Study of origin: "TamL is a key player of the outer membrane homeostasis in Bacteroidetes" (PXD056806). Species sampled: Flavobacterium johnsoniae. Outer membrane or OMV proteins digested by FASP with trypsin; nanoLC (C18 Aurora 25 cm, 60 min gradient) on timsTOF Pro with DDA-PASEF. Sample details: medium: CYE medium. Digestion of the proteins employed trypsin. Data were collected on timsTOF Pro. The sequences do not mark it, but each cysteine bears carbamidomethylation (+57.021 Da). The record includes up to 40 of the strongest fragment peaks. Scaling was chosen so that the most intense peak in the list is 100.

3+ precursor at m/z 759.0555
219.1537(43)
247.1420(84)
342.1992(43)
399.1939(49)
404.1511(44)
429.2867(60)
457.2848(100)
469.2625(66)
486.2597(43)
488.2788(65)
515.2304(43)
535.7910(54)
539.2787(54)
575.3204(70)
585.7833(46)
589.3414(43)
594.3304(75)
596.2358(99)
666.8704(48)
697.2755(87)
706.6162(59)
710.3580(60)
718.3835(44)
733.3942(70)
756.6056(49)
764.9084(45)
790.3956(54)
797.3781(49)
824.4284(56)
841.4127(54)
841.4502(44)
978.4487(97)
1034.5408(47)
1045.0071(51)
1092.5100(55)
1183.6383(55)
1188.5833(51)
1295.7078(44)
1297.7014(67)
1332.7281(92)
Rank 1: VFPIPTNAMVLNPALTQNDGY
Confidence: 90%
Alternative assignments: n/a
Theoretical neutral mass: 2274.1355 Da
Explained intensity: 32%
Bonds covered: 6 of 20
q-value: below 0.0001
Source protein: RagB/SusD domain protein (Fjoh_3126, A5FF76)
Order not shown by the fragments: V1-F2, P3-I4, P5-L11, P13-L15, Q17-Y21
Annotated peaks: 596.2358 -> y5; 697.2755 -> y6; 978.4487 -> y9; 1092.5100 -> y10; 247.1420 -> b2; 457.2848 -> b4; 1183.6383 -> b11; 1297.7014 -> b12; 429.2867 -> a4; 515.2304 -> int PTNAM